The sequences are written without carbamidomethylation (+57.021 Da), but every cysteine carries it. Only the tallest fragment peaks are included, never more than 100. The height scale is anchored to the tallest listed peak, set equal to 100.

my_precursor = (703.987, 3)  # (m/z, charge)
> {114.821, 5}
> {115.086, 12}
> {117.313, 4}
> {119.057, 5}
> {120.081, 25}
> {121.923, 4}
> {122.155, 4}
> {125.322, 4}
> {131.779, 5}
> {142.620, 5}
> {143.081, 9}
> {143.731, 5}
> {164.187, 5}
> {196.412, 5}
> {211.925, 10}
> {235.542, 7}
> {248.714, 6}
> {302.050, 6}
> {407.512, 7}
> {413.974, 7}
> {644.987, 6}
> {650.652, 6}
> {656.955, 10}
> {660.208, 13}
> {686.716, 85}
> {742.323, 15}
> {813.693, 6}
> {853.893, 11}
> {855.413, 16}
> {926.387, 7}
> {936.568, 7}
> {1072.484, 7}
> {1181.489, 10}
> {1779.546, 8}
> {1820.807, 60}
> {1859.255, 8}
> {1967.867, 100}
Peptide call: AAFDDAIAELDTLSEESYK and a sodium ion in place of a proton (+21.982 Da), position not fixed by the fragments, probability 40%
Precursor neutral mass: 2108.939 Da
Fragment annotation: {"a2": 115.086, "F immonium": 120.081, "b2": 143.081, "y6": 742.323, "y7": 855.413, "b9": 926.387, "y16": 1820.807, "y17": 1967.867}

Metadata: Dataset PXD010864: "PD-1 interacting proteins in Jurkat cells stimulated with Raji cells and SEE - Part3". The biological source of the sample is Homo sapiens. Sample details: strain: Jurkat T cells with Raji B cells; material: cell lysate; extract: Strep-Tactin affinity purification of PD-1 complexes. Digestion: trypsin. Data were collected on Orbitrap Fusion Lumos. Where isotope peaks gave a fragment's charge, it was converted to its singly charged m/z.